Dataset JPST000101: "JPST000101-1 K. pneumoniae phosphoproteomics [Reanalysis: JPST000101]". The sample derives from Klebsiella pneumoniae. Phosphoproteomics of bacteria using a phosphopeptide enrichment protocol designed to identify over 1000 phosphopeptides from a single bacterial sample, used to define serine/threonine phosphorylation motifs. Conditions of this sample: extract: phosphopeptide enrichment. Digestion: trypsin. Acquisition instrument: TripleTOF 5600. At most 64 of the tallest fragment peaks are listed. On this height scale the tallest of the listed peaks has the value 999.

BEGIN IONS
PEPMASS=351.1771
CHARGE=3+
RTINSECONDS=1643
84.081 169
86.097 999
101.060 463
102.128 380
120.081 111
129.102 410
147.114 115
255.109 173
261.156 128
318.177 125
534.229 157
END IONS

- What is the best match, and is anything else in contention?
  1. DRFDSLGNK [very high]

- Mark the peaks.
  y1 +K = 147.11 | y2 +N = 261.16 | y3 +G = 318.18 | b4 = 534.23 | y1-H2O = 129.10 | b2-NH3 = 255.11 | imm. K-NH3 = 84.08 | imm. L/I = 86.10 | imm. F = 120.08